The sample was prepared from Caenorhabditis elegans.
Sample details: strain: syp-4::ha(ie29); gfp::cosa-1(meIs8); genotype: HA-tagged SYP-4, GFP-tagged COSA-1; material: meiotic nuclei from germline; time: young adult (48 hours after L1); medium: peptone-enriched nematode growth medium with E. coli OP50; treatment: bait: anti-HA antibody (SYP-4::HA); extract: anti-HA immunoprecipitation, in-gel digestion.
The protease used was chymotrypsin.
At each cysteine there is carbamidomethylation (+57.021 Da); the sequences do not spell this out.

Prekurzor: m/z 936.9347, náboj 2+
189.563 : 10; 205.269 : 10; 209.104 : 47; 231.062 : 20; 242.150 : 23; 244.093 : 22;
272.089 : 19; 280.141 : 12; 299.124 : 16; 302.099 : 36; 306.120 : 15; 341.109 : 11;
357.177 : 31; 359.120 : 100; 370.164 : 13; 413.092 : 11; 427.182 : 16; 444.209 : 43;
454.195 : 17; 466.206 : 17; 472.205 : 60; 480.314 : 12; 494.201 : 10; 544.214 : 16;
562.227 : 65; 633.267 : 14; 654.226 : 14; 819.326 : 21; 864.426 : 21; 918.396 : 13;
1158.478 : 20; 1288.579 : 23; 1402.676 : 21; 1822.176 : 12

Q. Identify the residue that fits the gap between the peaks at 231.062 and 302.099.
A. Difference 71.037, in line with alanine (A) (residue mass 71.037).

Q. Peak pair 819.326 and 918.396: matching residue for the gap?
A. Gap of 99.070 observed, consistent with residue mass 99.068 for valine (V).

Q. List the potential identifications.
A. {"DDAGLILQEVDAAHADGY": 0.99}

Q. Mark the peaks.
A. 562.227: y5, 633.267: y6, 819.326: y8, 918.396: y9, 1288.579: y12, 231.062: b2, 302.099: b3, 359.120: b4, 472.205: b5, 544.214: y5-H2O, 1158.478: y11-NH3, 341.109: b4-H2O, 454.195: b5-H2O, 444.209: a5, 209.104: internal-AH, 242.150: internal-LQ, 244.093: internal-DAG, 280.141: internal-AAH, 357.177: internal-QEV

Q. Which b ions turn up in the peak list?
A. b2, b3, b4 and b5.

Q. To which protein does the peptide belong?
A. Nucleolar protein 56 (nol-56, Q21276), residues 25 to 42.

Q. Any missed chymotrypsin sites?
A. 2; cleavage was missed after L5 and L7.

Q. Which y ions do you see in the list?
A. y5, y6, y8, y9 and y12.